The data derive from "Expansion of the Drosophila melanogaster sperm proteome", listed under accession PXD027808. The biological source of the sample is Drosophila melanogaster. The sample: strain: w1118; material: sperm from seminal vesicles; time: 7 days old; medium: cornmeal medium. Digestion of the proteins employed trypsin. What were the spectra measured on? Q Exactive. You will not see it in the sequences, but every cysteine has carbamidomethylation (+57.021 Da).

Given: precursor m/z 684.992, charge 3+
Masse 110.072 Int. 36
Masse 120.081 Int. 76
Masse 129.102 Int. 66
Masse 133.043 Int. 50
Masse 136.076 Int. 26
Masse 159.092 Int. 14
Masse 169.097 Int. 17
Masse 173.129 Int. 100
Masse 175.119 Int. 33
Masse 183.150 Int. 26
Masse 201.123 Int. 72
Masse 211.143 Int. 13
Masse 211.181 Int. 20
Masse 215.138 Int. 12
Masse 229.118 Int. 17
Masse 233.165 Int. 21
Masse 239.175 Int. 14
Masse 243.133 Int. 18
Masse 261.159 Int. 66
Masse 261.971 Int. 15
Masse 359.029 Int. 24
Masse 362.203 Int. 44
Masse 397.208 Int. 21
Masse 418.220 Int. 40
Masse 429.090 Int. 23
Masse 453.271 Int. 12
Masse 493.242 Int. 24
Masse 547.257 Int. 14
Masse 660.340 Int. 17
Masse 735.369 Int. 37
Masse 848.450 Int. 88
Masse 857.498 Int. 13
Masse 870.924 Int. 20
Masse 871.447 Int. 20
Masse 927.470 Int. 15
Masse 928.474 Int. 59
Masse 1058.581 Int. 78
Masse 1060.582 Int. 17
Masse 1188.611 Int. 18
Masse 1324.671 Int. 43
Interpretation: IDDFNETCPLLELMTNK (0.99)
Monoisotopic mass: 2051.9544 Da | Share of listed intensity explained: 48% | Bonds covered: 8 of 16 | Species: Drosophila melanogaster | Neutral mass: 2051.954 Da | Order not shown by the fragments: I1-D2, D3-E6, T7-C8, P9-L10, E12-L13, N16-K17
Peaks accounted for: 120.081 -> imm. F; 129.102 -> y1-H2O; 133.043 -> imm. C(cam); 201.123 -> a2; 229.118 -> b2; 261.159 -> y2; 362.203 -> y3; 453.271 -> int. PLLE; 493.242 -> y4; 660.340 -> y11++; 735.369 -> y6; 848.450 -> y7; 1058.581 -> y9